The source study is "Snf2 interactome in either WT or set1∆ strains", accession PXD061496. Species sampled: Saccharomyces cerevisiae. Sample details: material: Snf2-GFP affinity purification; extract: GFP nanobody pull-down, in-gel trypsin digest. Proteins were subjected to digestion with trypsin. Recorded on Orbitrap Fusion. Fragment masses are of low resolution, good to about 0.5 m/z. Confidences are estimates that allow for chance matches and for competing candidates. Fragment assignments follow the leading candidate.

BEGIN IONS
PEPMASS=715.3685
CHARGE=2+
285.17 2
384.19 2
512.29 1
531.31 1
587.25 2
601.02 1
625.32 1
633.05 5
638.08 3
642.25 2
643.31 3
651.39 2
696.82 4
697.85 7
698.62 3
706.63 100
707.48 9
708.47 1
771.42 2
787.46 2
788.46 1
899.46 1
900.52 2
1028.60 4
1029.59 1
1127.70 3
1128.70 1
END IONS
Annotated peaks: precursor-H2O^2 at 706.63, y10^2 at 633.05, y8 at 1028.60, b5 at 643.31, y9 at 1127.70, y6 at 787.46, b3-H2O at 384.19, y7 at 900.52, b6 at 771.42, b2-H2O at 285.17, y8 iso1 at 1029.59, y9 iso1 at 1128.70, y4 at 531.31, b5-H2O at 625.32, b4-H2O at 512.29, y6 iso1 at 788.46, b7 at 899.46
Suggested sequence: (fo)-HHVQIQQQQQK
ID confidence: highly likely, 85%
Chemical formula: C60H96N22O19
Precursor error: +0.2 ppm
Share of listed intensity explained: 80%
Bonds covered: 7 of 10
Protein: SWI/SNF chromatin-remodeling complex subunit SNF5 (SNF5, P18480)
Taxon: Saccharomyces cerevisiae
Precursor neutral mass: 1428.722 Da
Order not fixed by the main ion series: Q8-K11